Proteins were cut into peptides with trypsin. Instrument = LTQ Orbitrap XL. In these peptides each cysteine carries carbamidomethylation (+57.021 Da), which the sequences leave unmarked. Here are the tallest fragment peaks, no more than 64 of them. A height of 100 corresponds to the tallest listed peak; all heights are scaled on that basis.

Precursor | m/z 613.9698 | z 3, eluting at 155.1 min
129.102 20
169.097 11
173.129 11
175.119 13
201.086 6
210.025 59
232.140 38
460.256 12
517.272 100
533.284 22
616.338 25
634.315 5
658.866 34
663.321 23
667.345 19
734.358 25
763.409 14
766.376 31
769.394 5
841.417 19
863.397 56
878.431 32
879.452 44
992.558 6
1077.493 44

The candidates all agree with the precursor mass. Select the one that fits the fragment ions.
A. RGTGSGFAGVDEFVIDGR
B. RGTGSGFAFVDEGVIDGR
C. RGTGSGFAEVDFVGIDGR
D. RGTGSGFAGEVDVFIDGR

C, which is RGTGSGFAEVDFVGIDGR.

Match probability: 0.99
Identified fragments: 175.12 = y_1, 201.09 = AE internal, 232.14 = y_2, 460.26 = y_4, 517.27 = y_5, 616.34 = y_6, 663.32 = b_7, 734.36 = b_8, 763.41 = y_7, 863.40 = b_9, 878.43 = y_8, 1077.49 = b_11